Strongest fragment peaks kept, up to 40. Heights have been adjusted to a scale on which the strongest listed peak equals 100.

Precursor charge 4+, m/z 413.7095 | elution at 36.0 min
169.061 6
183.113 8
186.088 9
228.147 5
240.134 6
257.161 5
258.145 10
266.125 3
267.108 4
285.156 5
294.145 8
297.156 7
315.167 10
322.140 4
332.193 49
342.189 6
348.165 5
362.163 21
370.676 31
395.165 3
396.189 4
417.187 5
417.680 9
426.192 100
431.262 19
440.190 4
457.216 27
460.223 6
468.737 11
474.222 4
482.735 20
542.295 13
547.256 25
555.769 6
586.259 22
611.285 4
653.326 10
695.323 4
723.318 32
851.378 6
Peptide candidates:
* RANDEHQIEQVGQK (0.99)
Calculated monoisotopic mass: 1650.8074 Da; Precursor error: +0.9 ppm; Explained intensity: 79%; Bonds covered: 10 of 13; Protein: Ketol-acid reductoisomerase (NADP(+)) (ilvC, Q5LTP7); Position in protein: 308-321; Stretches of unproven order: R1-A2, G12-K14
Annotation:
332.193 → y3 +GQK
431.262 → y4 +V
228.147 → b2 +RA
342.189 → b3 +N
457.216 → b4 +D
586.259 → b5 +E
723.318 → b6 +H
362.163 → b6^2+
851.378 → b7 +Q
426.192 → b7^2+
482.735 → b8^2+ +I
547.256 → b9^2+ +E
611.285 → b10^2+ +Q
257.161 → y2-H2O
258.145 → y2-NH3
315.167 → y3-NH3
542.295 → y5-NH3
440.190 → b4-NH3
417.187 → b7-H2O^2+
417.680 → b7-NH3^2+
474.222 → b8-NH3^2+
695.323 → a6
186.088 → internal AN
266.125 → internal HQ
267.108 → internal EH
285.156 → internal QVG
395.165 → internal EHQ

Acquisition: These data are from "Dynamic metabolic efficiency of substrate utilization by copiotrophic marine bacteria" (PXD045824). Organisms in this study: Alteromonas macleodii and Ruegeria pomeroyi DSS-3. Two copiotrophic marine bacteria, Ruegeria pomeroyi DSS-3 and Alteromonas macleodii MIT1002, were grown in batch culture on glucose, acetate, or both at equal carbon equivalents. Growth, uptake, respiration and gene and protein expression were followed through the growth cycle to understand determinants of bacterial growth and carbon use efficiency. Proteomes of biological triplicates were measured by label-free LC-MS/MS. Recorded for this sample: strain: DSS-3; material: cells; medium: acetate. Proteins were proteolysed with trypsin. Spectra from Orbitrap Fusion.